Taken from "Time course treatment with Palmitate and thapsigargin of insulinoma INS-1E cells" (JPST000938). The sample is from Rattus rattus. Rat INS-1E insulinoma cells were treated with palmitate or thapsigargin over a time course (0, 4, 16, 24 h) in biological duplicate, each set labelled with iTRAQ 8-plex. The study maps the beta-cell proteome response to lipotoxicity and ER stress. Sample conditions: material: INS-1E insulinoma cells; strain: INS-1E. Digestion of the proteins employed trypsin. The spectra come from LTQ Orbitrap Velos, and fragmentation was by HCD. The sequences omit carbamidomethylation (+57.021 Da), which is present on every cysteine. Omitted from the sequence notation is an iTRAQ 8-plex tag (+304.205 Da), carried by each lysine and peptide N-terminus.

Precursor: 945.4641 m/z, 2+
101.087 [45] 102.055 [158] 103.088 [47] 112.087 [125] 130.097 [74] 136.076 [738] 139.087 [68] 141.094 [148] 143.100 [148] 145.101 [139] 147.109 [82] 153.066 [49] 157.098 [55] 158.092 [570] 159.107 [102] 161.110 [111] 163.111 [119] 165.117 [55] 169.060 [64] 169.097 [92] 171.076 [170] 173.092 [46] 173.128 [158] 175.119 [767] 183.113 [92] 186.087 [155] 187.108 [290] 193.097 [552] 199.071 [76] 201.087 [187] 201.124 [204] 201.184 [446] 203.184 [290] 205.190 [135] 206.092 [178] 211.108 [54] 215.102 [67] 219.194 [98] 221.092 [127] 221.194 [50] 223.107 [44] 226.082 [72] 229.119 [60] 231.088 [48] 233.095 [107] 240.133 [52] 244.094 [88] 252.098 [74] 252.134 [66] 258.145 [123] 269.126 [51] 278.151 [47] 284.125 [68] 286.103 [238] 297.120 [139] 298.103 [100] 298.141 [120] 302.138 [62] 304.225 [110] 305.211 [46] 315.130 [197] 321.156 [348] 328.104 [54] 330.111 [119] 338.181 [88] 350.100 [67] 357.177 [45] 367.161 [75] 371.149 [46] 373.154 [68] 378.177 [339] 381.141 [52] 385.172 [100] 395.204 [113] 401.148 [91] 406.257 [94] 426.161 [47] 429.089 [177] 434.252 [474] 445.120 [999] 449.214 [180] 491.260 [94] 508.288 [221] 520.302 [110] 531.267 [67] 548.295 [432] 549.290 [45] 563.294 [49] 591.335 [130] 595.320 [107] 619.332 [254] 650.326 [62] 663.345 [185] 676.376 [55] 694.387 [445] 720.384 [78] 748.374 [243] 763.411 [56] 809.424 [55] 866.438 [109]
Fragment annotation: immonium E = 102.06, immonium R-17 = 112.09, immonium Y = 136.08, y1-17 = 158.09, y1 = 175.12, SLG-18 internal = 240.13, SLG internal = 258.15, DVS-18 internal = 284.13, NAE-18 internal = 297.12, DVS internal = 302.14, whole tag = 305.21, NAE internal = 315.13, y2-17 = 321.16, y2 = 338.18, SM[Oxidation]D internal = 350.10, y3-17 = 378.18, y3 = 395.20, a1 = 406.26, b1 = 434.25, y4-17 = 491.26, y4 = 508.29, a2 = 520.30, b2-17 = 531.27, b2 = 548.30, b2 iso1 = 549.29, a3 = 591.34, y5 = 595.32, b3 = 619.33, y6-18 = 676.38, y6 = 694.39, a4 = 720.38, b4 = 748.37, y7 = 809.42
Best candidate: ENAEVSM[Oxidation]DVSLGYR
Probability correct: 99%
Lower-ranked matches: -
Modified residues: oxidation on M7; Formula: C72[13C]7H128N21[15N]O29S; Mass error: -0.4 ppm; Matched intensity: 45%; Bond coverage: 11 of 13